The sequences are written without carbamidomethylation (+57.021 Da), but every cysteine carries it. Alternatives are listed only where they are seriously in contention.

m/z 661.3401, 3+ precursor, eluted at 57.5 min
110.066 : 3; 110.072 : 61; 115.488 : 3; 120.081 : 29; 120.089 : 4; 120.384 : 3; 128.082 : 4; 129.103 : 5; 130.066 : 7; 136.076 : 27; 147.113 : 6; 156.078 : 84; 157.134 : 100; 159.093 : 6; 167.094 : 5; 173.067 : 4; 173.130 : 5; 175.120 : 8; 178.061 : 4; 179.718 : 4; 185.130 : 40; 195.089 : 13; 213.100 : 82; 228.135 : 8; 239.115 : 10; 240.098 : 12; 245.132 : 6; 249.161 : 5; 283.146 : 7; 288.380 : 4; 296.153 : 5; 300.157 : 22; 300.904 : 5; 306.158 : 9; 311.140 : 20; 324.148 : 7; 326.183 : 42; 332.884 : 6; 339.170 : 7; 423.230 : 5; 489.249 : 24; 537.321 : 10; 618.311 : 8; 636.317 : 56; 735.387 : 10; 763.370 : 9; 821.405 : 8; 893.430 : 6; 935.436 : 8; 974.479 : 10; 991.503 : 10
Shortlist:
- ALDPAHWTVQQVFYLGH, 99%
PTMs: none | Monoisotopic mass: 1980.9846 Da | Mass error: +7.0 ppm | Explained intensity: 79% | Backbone bonds with an ion: 9 of 16 | Source protein: Amine oxidase [copper-containing] 2 (AOC2, O75106) | Location: 247-263 | Order not shown by the fragments: A1-L2, P4-V9
Fragment ions: 110.072 [H immonium] | 120.081 [F immonium] | 136.076 [Y immonium] | 156.078 [y1] | 157.134 [a2] | 159.093 [W immonium] | 185.130 [b2] | 195.089 [y2-H2O] | 213.100 [y2] | 228.135 [internal VQ] | 283.146 [internal FY-CO] | 296.153 [internal HW-CO] | 300.157 [b3] | 306.158 [internal PAH] | 311.140 [internal FY] | 324.148 [internal HW] | 326.183 [y3] | 489.249 [y4] | 636.317 [y5] | 735.387 [y6] | 974.479 [y8-NH3] | 991.503 [b9]

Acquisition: The material is from Homo sapiens. Fragment ions were generated by HCD.